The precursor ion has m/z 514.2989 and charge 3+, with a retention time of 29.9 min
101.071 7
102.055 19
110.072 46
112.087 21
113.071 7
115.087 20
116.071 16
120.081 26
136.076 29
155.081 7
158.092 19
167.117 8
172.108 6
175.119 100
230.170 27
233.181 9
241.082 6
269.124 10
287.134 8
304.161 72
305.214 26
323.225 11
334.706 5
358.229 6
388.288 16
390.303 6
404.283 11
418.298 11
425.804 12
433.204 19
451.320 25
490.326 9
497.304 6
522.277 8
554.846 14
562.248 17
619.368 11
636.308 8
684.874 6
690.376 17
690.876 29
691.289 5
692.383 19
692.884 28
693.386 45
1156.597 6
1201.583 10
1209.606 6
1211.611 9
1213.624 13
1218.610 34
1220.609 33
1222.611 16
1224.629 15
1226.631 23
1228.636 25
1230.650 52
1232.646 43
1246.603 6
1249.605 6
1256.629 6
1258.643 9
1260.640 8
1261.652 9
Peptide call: [TMTpro]-LK[TMTpro]EEEER, 0.60 or [TMTpro]-IK[TMTpro]EEEER, 0.40
The sequence fits with Ile and with Leu.
Fragment ions, assuming the first: 102.055 -> E immonium | 112.087 -> R-NH3 immonium | 158.092 -> y(1)-NH3 | 175.119 -> y(1) | 287.134 -> y(2)-NH3 | 304.161 -> y(2) | 305.214 -> tag ion | 390.303 -> a(1) | 418.298 -> b(1) | 425.804 -> b(2)^2+ | 433.204 -> y(3) | 490.326 -> b(3)^2+ | 554.846 -> b(4)^2+ | 562.248 -> y(4) | 619.368 -> b(5)^2+ | 691.289 -> y(5)

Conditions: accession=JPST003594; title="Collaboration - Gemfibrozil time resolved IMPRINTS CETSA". Material from Homo sapiens was analysed. Sample conditions: strain: PC3; fraction: 8. The sample was digested using trypsin. Acquired on Q Exactive with HCD.